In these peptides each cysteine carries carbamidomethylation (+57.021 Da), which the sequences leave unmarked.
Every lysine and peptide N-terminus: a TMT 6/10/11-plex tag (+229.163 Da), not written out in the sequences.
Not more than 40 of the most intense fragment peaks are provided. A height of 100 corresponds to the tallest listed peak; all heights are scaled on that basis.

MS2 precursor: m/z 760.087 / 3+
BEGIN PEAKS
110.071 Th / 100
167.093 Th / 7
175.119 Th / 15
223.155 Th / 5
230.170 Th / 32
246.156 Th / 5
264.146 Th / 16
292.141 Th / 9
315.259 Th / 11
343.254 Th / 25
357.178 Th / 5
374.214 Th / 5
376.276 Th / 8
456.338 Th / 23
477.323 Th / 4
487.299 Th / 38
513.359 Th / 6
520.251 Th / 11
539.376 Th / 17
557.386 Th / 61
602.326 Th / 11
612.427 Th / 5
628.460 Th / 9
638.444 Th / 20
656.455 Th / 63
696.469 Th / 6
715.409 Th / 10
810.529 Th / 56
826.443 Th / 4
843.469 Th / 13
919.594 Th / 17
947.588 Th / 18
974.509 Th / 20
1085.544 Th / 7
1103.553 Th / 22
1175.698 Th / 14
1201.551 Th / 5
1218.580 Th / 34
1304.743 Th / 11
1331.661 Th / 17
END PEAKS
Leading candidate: ILTVPGHLDEMQLDIQAR
Assignment confidence: very high
Formula: C97[13C]4H169N26[15N]O30S
Monoisotopic mass: 2277.2354 Da
Explained intensity: 92%
Bond coverage: 16 of 17
Peptide ends: one end was not made by the enzyme
Residues the ladder does not order: P5-G6
Peak labels:
* 175.119 = y1
* 246.156 = y2
* 374.214 = y3
* 487.299 = y4
* 602.326 = y5
* 715.409 = y6
* 843.469 = y7
* 974.509 = y8
* 1103.553 = y9
* 1218.580 = y10
* 1331.661 = y11
* 343.254 = b1
* 456.338 = b2
* 557.386 = b3
* 656.455 = b4
* 810.529 = b6
* 947.588 = b7
* 1175.698 = b9
* 1304.743 = b10
* 826.443 = y7-NH3
* 1085.544 = y9-H2O
* 1201.551 = y10-NH3
* 539.376 = b3-H2O
* 638.444 = b4-H2O
* 315.259 = a1
* 628.460 = a4
* 919.594 = a7
* 292.141 = int(PGH)
* 357.178 = int(QLD)
* 520.251 = int(PGHLD)
* 110.071 = Imm-H
* 230.170 = intact tag

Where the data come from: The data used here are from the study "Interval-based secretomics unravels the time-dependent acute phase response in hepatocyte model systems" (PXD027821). The sample is from Homo sapiens. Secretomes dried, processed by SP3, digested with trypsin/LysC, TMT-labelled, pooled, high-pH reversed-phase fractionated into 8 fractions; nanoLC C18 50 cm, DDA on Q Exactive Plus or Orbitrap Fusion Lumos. Sample details: material: secretome (cell culture supernatant). Protein cleavage by trypsin.